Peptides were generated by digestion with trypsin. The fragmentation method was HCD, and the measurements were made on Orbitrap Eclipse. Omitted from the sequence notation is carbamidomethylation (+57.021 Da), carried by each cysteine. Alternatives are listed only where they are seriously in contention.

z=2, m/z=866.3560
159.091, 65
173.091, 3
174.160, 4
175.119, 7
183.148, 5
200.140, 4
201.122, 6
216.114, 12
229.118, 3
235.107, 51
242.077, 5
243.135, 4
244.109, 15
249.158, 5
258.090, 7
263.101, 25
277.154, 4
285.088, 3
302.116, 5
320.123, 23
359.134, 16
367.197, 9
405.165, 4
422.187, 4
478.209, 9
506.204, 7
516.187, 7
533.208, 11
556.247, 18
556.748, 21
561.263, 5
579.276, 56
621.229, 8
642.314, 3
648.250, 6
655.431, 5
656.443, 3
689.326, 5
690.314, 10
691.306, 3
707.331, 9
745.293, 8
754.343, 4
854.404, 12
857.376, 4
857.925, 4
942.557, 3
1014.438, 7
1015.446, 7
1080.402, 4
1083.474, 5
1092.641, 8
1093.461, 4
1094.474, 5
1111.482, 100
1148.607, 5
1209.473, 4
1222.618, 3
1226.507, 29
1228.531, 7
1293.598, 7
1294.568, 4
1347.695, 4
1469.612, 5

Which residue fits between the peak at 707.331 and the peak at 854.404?
The difference is 147.073, which corresponds to phenylalanine (F), residue mass 147.068.

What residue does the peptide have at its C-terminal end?
Residue: lysine (K).

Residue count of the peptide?
A total of 14 residues.

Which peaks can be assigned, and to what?
367.197 = y3 +GYK; 579.276 = y5 +PD; 707.331 = y6 +Q; 854.404 = y7 +F; 1014.438 = y8 +C; 1111.482 = y9 +P; 556.247 = y9²⁺; 1226.507 = y10 +D; 1469.612 = y12 +GW; 263.101 = b2 +DF; 320.123 = b3 +G; 506.204 = b4 +W; 621.229 = b5 +D; 561.263 = y5-H2O; 689.326 = y6-H2O; 690.314 = y6-NH3; 1209.473 = y10-NH3; 302.116 = b3-H2O; 235.107 = a2; 478.209 = a4; 216.114 = internal GW-CO; 244.109 = internal GW; 258.090 = internal PC; 359.134 = internal GWD; 745.293 = internal PCFQPD; 159.091 = immonium W; 556.748 = y9²⁺ 13C; 1015.446 = y8 13C

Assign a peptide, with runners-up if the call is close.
{"DFGWDPCFQPDGYK": "very strong"}

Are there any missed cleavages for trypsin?
Count: 0.

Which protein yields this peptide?
Inosine triphosphate pyrophosphatase (Itpa, A0A9J7G5M3), residues 148 to 161.